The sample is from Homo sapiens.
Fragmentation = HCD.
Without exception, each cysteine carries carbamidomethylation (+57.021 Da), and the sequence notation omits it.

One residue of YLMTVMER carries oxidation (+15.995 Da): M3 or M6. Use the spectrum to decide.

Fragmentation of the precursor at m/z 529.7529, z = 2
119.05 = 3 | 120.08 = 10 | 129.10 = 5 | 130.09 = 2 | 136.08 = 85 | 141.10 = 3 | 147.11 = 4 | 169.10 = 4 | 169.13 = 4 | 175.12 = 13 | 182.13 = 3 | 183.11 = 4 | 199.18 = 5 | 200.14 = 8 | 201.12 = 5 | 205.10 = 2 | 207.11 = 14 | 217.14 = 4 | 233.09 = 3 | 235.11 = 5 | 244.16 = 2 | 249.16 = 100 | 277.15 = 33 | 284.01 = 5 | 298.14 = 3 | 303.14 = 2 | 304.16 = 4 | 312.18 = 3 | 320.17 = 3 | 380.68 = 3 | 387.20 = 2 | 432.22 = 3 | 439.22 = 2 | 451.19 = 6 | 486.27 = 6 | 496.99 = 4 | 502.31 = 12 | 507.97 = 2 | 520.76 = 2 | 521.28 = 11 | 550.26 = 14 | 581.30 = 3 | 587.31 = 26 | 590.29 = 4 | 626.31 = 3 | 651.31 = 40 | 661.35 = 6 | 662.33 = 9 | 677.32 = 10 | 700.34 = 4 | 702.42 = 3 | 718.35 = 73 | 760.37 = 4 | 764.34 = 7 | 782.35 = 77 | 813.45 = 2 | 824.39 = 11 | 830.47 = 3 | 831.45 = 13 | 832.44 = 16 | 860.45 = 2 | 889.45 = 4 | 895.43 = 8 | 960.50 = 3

The site is M6: YLMTVM[+15.9949]ER. y3 at 451.19, y4 at 550.26 and y5 at 651.31 will fit M6 but will not fit M3.

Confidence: 99%
Peak annotations: Y immonium (136.08) | y1 (175.12) | int(TV-H2O) (183.11) | int(TV) (201.12) | int(MT-CO) (205.10) | int(MT) (233.09) | a2 (249.16) | b2 (277.15) | y2 (304.16) | y3-CH4SO (387.20) | y7-H2O++ (439.22) | y3 (451.19) | y4-CH4SO (486.27) | y4 (550.26) | y5-CH4SO (587.31) | y5 (651.31) | y6-CH4SO (718.35) | y6-H2O (764.34) | y6 (782.35) | y7 (895.43)